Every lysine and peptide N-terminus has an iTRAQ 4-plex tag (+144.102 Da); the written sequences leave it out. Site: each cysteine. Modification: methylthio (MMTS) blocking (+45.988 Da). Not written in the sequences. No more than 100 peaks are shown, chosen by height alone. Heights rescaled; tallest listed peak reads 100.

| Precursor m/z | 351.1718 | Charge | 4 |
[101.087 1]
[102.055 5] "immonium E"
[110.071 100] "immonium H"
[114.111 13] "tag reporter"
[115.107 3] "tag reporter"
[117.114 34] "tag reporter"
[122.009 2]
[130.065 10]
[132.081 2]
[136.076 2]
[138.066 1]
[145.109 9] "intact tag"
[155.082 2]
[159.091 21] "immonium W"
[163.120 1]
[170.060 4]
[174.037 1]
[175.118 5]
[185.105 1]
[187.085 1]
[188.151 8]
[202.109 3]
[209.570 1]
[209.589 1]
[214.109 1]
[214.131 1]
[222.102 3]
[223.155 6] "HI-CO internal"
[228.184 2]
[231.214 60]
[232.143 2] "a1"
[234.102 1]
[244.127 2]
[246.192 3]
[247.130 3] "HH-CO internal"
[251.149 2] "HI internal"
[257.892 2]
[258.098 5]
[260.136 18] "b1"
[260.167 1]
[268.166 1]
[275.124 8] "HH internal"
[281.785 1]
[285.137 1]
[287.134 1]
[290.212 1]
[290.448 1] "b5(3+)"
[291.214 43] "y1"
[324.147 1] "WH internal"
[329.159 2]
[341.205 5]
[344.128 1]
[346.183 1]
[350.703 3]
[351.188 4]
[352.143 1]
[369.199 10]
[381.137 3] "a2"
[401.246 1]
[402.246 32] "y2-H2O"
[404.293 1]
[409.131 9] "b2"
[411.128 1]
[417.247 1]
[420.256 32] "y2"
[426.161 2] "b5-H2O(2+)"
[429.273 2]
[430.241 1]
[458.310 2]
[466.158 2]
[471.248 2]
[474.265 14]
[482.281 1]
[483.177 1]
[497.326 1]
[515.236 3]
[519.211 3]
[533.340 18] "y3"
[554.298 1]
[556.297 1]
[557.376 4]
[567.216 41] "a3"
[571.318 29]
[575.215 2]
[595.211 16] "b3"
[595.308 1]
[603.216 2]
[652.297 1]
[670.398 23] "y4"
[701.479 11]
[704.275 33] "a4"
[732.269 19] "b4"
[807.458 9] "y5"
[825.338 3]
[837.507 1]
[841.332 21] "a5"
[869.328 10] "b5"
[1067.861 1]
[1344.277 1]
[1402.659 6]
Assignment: DCWHHIEK (99%)
Modified residues: only the fixed ones
Formula: C56[13C]6H92N16[15N]2O15S2
Monoisotopic mass: 1400.6573 Da
Bonds covered: 7 of 7
Residues the ladder does not order: none

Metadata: Organisms in this study: Triticum aestivum and Triticum turgidum subsp. durum. Sample details: material: wholemeal flour (grain); extract: total extractable protein (50% 1-propanol, Tris-HCl, DTT), tryptic peptides; itraq mix: control cultivar (114, 116) and ATI-silenced line (115, 117). Cleavage enzyme: trypsin. Instrument used: Q Exactive HF.